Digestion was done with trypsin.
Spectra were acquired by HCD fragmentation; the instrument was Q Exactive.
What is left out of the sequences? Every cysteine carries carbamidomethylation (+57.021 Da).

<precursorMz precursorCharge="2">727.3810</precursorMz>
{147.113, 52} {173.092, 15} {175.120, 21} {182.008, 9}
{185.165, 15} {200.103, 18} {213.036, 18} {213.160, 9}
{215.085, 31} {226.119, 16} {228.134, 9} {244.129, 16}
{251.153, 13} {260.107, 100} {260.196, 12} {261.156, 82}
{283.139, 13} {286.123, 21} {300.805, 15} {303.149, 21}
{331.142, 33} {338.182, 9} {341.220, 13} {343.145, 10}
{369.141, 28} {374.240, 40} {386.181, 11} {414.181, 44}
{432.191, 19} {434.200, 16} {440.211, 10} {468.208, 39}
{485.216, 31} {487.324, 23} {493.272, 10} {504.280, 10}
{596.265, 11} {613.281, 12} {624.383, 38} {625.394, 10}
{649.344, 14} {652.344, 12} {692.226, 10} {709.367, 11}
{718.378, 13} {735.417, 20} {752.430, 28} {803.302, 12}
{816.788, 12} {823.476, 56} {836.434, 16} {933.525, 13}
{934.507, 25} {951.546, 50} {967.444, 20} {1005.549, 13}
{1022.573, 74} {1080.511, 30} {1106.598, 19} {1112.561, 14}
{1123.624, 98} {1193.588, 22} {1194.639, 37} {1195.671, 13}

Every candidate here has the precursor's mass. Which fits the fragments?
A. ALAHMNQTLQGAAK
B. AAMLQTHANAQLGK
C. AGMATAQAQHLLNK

Choice C (AGMATAQAQHLLNK).

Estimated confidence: 0.99
Explained peaks:
* 260.107 = b3
* 1123.624 = y10
* 261.156 = y2
* 1022.573 = y9
* 823.476 = y7
* 147.113 = y1
* 951.546 = y8
* 414.181 = b5-H2O
* 374.240 = y3
* 624.383 = y5
* 331.142 = b4
* 485.216 = b6-H2O
* 1080.511 = b11
* 752.430 = y6
* 934.507 = y8-NH3
* 487.324 = y4
* 303.149 = a4
* 735.417 = y6-NH3
* 967.444 = b10
* 432.191 = b5
* 1106.598 = y10-NH3
* 200.103 = int. AQ
* 244.129 = y2-NH3
* 173.092 = int. AT
* 1005.549 = y9-NH3
* 718.378 = parent-H2O++
* 341.220 = int. LLN
* 613.281 = b7-H2O
* 228.134 = int. LN